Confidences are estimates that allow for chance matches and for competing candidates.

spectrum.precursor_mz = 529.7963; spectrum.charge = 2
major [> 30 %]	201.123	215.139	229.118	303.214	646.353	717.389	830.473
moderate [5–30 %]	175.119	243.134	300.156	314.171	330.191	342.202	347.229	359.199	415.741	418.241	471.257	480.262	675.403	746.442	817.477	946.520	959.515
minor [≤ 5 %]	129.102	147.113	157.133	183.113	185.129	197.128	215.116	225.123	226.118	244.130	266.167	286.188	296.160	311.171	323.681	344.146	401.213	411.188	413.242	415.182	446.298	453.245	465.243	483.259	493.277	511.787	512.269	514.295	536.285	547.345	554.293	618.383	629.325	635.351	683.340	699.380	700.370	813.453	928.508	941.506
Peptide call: VEIADIDKR, confident, 99%
Elemental formula: C45H79N13O16 | Calculated monoisotopic mass: 1057.5768 Da | Intensity explained: 77% | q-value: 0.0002 | From protein: Polyribonucleotide nucleotidyltransferase (pnp, P9WI57) | Residues: 719-727 | Neutral mass: 1057.578 Da | Stretches of unproven order: none
Identified fragments: 175.119 -> y1; 303.214 -> y2; 418.241 -> y3; 266.167 -> y4²⁺; 646.353 -> y5; 323.681 -> y5²⁺; 717.389 -> y6; 359.199 -> y6²⁺; 830.473 -> y7; 415.741 -> y7²⁺; 959.515 -> y8; 480.262 -> y8²⁺; 229.118 -> b2; 342.202 -> b3; 413.242 -> b4; 286.188 -> y2-NH3; 401.213 -> y3-NH3; 514.295 -> y4-NH3; 629.325 -> y5-NH3; 699.380 -> y6-H2O; 700.370 -> y6-NH3; 813.453 -> y7-NH3; 941.506 -> y8-H2O; 471.257 -> y8-H2O²⁺; 201.123 -> a2; 157.133 -> int(IA-CO); 185.129 -> int(IA); 244.130 -> int(DK); 300.156 -> int(IAD); 344.146 -> int(DID); 415.182 -> int(ADID)
Another precursor seems to contribute: LEAAGATVTVK, charge 2, m/z 530.31; its peaks: 147.113 -> y1; 243.134 -> b2; 314.171 -> b3; 347.229 -> y3; 446.298 -> y4; 547.345 -> y5; 618.383 -> y6; 675.403 -> y7; 746.442 -> y8; 817.477 -> y9; 946.520 -> y10

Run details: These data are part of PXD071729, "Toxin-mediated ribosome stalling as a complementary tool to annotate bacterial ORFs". Species: Mycobacterium tuberculosis H37Rv. Cleaved with trypsin. MS/MS acquired on Orbitrap Eclipse.